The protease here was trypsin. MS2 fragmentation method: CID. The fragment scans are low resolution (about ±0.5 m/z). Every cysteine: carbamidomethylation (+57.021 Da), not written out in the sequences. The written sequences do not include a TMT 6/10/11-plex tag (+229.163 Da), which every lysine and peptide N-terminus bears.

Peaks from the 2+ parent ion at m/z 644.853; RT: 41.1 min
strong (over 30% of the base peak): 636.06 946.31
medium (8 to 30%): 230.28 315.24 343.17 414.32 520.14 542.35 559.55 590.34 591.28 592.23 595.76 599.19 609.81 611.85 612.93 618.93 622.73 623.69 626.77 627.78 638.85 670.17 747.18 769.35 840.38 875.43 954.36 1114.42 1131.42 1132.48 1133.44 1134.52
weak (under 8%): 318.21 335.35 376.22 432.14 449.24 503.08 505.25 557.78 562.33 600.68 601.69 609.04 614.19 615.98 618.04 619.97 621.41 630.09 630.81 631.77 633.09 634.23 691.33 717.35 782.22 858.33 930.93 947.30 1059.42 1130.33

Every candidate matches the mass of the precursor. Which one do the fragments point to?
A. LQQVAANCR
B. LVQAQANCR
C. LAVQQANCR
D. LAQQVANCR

Option D.

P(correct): 0.99
Fragment annotation:
- 315.24: a1
- 343.17: b1
- 414.32: b2
- 432.14: y3-NH3
- 449.24: y3
- 503.08: y4-NH3
- 520.14: y4
- 542.35: b3
- 618.93: y5
- 619.97: y5 13C
- 636.06: precursor-H2O^2
- 670.17: b4
- 747.18: y6
- 769.35: b5
- 840.38: b6
- 858.33: y7-NH3
- 875.43: y7
- 946.31: y8
- 947.30: y8 13C
- 954.36: b7
- 1114.42: b8